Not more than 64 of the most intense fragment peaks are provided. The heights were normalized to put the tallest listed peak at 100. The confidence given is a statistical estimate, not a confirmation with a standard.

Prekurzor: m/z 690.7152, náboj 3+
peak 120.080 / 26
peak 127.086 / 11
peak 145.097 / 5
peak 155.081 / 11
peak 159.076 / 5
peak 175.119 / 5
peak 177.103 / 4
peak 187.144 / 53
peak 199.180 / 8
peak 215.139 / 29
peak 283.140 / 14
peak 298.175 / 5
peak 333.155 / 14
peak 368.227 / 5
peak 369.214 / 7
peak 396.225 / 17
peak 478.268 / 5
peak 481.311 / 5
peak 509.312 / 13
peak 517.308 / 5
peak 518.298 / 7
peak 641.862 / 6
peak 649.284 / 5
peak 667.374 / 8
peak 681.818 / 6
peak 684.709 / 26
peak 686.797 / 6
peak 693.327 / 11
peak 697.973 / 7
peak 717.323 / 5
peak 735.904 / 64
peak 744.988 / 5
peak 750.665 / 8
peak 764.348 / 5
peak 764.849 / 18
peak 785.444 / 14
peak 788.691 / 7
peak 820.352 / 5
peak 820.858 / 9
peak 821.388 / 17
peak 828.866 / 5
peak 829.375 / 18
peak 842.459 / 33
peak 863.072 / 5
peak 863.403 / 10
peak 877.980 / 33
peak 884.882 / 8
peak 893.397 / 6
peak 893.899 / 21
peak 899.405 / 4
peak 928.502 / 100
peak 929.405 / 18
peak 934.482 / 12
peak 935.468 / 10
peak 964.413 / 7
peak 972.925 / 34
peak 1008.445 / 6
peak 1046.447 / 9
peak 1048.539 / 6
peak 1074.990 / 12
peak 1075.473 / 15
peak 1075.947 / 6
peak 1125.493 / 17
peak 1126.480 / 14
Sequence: TLTANVTSLALGPVQEGSRR
ID confidence: fairly confident
Molecular formula: C87H152N28O30
Error: +0.4 ppm
Explained intensity: 44%
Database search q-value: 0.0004
Neutral mass: 2069.124 Da
Interpreted peaks:
175.119  y1
928.502  y8
641.862  y12(2+)
735.904  y14(2+)
785.444  y15(2+)
842.459  y16(2+)
877.980  y17(2+)
215.139  b2
298.175  b3-H2O
369.214  b4-H2O
187.144  a2
684.709  precursor-H2O(3+)
127.086  GP-CO internal
155.081  GP internal

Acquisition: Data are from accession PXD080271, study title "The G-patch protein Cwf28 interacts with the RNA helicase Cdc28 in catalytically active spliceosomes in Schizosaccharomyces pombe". Species of origin: Schizosaccharomyces pombe. Recorded for this sample: strain: h- cwf28-TAP::KanMX4; genotype: Cwf28 C-terminally TAP-tagged; material: tandem affinity purification eluate from cells; treatment: bait: Cwf28-TAP; medium: YE + 5S, 32 °C; extract: tandem affinity purification, tryptic digest. Proteolysis was carried out with trypsin. MS instrument: LTQ Orbitrap Elite | fragmentation: HCD.